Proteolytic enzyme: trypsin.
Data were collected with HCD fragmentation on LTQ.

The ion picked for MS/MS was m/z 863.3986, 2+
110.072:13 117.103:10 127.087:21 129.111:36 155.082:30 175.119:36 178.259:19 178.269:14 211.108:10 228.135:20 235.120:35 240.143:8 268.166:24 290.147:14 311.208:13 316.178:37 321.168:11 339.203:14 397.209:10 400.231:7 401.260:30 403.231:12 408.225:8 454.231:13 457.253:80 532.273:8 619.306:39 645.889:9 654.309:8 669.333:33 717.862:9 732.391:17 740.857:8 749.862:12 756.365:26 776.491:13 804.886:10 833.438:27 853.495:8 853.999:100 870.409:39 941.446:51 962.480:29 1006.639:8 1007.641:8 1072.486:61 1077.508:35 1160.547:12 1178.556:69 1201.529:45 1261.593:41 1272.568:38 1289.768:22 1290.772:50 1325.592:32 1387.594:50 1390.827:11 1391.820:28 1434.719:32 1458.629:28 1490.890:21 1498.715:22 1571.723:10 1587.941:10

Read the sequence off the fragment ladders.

From precursor m/z 863.3986 and charge 2+, the neutral mass comes to 1724.783 Da.

Here is the y series, read from the C-terminus and starting from water plus a proton (19.018):
y1 175.119: +156.101 = R
y? 400.231: +225.112 = possibly P + Q
y? 457.253: +57.022 = G
y? 669.333: +212.080 = possibly D + P
y? 756.365: +87.032 = S
y? 870.409: +114.044 = N
y? 941.446: +71.037 = A
y? 1072.486: +131.040 = M
y? 1201.529: +129.043 = E
y? 1272.568: +71.039 = A
y? 1387.594: +115.026 = D
y? 1458.629: +71.035 = A
y? 1571.723: +113.094 = L/I
The whole peptide (MH+) lies 154.07 above the last y ion, matching possibly G + P

Take a proton (1.007) as the start and read the b series from the N-terminus:
b2 155.082: +154.075 = possibly G + P
b3 268.166: +113.084 = L/I
b4 339.203: +71.037 = A
b5 454.231: +115.028 = D
b7 654.309: +200.078 = possibly A + E

Result: (154.075 Da)LADAEMANS(212.080 Da)G(225.112 Da)R, incomplete where a mass is shown. Mass does not tell L from I, so L stands for either.

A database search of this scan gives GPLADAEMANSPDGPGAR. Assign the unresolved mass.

- GP: calculated 154.074, observed 154.075
- PD: calculated 212.080, observed 212.080
- PGA: calculated 225.111, observed 225.112
Peptide mass: 1724.779 Da (calculated).

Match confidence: 0.99
Annotated peaks: 175.119 -> y1, 400.231 -> y4, 457.253 -> y5, 669.333 -> y7, 756.365 -> y8, 870.409 -> y9, 941.446 -> y10, 1072.486 -> y11, 1201.529 -> y12, 1272.568 -> y13, 1387.594 -> y14, 1458.629 -> y15, 1571.723 -> y16, 155.082 -> b2, 268.166 -> b3, 339.203 -> b4, 454.231 -> b5, 654.309 -> b7, 127.087 -> a2, 311.208 -> a4, 397.209 -> internal PLAD